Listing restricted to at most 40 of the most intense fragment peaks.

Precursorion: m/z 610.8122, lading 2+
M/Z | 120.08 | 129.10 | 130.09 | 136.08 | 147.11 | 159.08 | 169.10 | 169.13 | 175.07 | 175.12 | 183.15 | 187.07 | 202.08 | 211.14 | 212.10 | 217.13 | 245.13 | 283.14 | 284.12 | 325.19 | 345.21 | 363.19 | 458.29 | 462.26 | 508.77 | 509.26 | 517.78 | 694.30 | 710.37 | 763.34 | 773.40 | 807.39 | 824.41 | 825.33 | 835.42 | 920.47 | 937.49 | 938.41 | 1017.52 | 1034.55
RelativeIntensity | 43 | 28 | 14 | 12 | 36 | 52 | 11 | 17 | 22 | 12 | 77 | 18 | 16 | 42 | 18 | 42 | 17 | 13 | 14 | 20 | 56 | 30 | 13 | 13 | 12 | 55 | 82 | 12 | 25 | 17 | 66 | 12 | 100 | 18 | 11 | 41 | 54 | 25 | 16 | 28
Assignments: 120.08 immonium F | 129.10 y1-H2O | 130.09 y1-NH3 | 147.11 y1 | 159.08 a2 | 169.10 AP internal | 183.15 PL-CO internal | 187.07 b2 | 211.14 PL internal | 284.12 b3 | 325.19 PLN internal | 363.19 y3 | 508.77 y9-H2O²⁺ | 509.26 y9-NH3²⁺ | 517.78 y9²⁺ | 710.37 y6 | 807.39 y7-NH3 | 824.41 y7 | 920.47 y8-NH3 | 937.49 y8 | 1017.52 y9-NH3 | 1034.55 y9
Match: DAPLNTFVTDK (almost certain)
Modified residues: none
Calculated monoisotopic mass: 1219.6085 Da
Share of listed intensity explained: 67%
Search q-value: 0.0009
From protein: Uncharacterized protein LOC116294986 (LOC116294986, A0A6P8HTI4)

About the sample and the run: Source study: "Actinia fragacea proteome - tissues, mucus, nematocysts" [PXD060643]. Material from Actinia fragacea was analysed. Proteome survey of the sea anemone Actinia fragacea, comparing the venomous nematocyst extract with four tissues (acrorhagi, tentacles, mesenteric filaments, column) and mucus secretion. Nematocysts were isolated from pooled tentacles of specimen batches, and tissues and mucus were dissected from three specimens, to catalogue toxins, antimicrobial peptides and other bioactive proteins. Conditions of this sample: extract: SDT buffer protein extract, trypsin digest. Protease: trypsin. Spectrometer: Q Exactive HF.